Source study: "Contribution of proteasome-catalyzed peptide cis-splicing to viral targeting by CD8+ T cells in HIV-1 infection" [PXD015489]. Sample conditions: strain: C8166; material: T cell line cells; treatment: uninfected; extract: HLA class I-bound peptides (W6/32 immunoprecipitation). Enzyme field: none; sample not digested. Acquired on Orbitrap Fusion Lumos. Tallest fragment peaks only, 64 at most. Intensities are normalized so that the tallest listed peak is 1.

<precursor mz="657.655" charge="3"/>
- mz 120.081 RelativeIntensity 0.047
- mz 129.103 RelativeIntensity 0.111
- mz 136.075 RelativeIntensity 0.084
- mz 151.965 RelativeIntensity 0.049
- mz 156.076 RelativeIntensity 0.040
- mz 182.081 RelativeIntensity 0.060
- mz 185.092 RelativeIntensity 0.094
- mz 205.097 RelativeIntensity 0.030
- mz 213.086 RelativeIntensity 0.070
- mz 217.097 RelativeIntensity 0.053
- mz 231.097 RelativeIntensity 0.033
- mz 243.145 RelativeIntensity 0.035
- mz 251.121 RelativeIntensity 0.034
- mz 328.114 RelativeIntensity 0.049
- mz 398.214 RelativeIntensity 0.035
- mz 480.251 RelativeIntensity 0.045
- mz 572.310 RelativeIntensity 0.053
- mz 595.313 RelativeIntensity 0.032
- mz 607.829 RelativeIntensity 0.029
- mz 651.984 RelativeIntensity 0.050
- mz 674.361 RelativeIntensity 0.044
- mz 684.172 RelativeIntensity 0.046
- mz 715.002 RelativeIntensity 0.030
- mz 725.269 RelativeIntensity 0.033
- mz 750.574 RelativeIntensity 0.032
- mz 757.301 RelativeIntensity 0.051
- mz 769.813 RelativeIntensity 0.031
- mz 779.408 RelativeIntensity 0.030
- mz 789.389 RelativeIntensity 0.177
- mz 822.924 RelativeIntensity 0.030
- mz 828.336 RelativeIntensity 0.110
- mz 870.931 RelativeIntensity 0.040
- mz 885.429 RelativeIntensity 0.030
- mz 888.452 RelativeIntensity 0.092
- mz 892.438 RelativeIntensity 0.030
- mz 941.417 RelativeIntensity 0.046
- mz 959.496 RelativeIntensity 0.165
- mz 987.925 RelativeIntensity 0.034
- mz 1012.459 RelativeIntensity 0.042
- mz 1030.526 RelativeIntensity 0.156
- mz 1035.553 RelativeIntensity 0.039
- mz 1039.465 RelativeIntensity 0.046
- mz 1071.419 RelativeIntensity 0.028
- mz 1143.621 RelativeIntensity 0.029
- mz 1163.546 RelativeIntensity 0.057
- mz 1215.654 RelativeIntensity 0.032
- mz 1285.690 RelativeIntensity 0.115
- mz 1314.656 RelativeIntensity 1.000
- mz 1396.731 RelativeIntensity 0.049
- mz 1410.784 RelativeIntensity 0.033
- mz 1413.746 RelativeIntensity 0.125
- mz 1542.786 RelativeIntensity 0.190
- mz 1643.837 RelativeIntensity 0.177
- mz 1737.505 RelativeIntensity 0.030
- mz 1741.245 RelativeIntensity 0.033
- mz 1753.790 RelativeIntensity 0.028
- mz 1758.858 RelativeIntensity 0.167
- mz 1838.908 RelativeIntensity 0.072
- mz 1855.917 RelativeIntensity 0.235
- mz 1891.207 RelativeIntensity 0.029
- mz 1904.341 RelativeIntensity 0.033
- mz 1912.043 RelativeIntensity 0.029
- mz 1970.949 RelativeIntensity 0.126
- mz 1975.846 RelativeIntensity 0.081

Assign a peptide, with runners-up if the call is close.
1) DPDTEQAALAAVDYINKH, almost certain, 99%

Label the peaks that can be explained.
1855.917 = y17, 1542.786 = y14, 1643.837 = y15, 789.389 = y6, 1758.858 = y16, 959.496 = y8, 1030.526 = y9, 1970.949 = precursor, 1413.746 = y13, 1285.690 = y12, 828.336 = b8, 185.092 = a2, 888.452 = y7, 136.075 = Imm-Y, 1838.908 = y17-NH3, 213.086 = b2, 572.310 = y10++, 757.301 = b7, 651.984 = precursor-NH3+++, 328.114 = b3, 1396.731 = y13-NH3, 941.417 = b9, 480.251 = y8++, 674.361 = y5, 1012.459 = b10, 870.931 = y16-H2O++, 156.076 = y1, 398.214 = y3, 243.145 = internal NK, 231.097 = internal TE, 1143.621 = y10, 607.829 = y11++

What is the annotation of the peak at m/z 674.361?
The identity of the m/z 674.361 peak is y5: the last 5 residues (YINKH), charge 1+.